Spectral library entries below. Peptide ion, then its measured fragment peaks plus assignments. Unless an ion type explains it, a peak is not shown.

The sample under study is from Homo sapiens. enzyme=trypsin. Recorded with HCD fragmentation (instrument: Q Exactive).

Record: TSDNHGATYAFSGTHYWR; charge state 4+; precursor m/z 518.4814
110.0713	31	immonium H
120.0807	82	immonium F
136.0754	100	immonium Y
161.0914	26	a2
175.1184	19	y1
331.1625	14	y4++
361.1961	13	y2
453.7145	25	y7++
524.2606	21	y3
527.2482	28	y8++
562.7667	20	y9++
657.2904	11	y17+++
657.6230	20	y17+++ isotope
661.3201	19	y4
819.3887	21	y6
906.4190	31	y7
1053.4861	11	y8
Conf.: 0.99

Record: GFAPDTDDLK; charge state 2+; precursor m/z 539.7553
120.0805	20	immonium F
129.1020	5	y1-H2O
141.1015	6	AP-CO internal
147.1124	9	y1
169.0970	2	AP internal
177.1018	54	a2
201.1223	7	DL-CO internal
205.0966	76	b2
229.1165	10	DL internal
260.1960	28	y2
276.1330	16	b3
393.1837	5	y7-H2O++
402.1913	73	y7++
429.1570	5	PDTD internal
437.7104	14	y8++
530.7496	2	parent-H2O++
544.1866	26	PDTDD internal
591.2960	17	y5
657.2690	5	PDTDDL internal
706.3221	23	y6
803.3747	100	y7
874.4116	27	y8
Conf.: 0.99